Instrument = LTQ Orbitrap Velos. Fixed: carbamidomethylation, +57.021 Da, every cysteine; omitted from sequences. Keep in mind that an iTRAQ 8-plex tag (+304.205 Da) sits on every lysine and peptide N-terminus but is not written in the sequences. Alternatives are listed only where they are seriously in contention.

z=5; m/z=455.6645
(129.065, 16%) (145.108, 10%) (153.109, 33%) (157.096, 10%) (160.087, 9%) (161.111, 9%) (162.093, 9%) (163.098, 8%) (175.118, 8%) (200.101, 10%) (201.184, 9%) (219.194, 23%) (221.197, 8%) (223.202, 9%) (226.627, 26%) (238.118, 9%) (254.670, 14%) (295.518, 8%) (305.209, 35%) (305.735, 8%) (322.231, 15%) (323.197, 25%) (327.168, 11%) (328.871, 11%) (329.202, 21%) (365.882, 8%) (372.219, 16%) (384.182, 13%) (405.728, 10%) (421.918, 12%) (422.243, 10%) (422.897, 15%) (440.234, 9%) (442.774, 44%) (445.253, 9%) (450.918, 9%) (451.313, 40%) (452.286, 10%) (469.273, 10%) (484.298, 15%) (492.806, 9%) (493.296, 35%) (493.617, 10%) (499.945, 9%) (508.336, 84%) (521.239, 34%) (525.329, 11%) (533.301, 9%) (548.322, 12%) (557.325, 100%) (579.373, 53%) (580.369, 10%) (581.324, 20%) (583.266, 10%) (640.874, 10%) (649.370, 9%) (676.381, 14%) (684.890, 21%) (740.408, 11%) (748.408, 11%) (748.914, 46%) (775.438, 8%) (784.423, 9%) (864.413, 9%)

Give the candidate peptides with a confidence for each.
M[+15.9949]KTQPSAAGAQAGK (firm, 99%)

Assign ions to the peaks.
451.313 [y1], 508.336 [y2], 254.670 [y2++], 579.373 [y3], 581.324 [y10++], 442.774 [b2++], 493.296 [b3++], 557.325 [b4++], 649.370 [b6++], 684.890 [b7++], 748.914 [b9++], 784.423 [b10++], 445.253 [y7-NH3++], 484.298 [b3-H2O++], 548.322 [b4-H2O++], 740.408 [b9-NH3++], 129.065 [internal-AG], 200.101 [internal-AQ], 327.168 [internal-TQP], 384.182 [internal-QPSA], 305.209 [intact tag], 580.369 [y3 M+1]

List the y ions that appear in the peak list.
y1, y2, y3 and y10.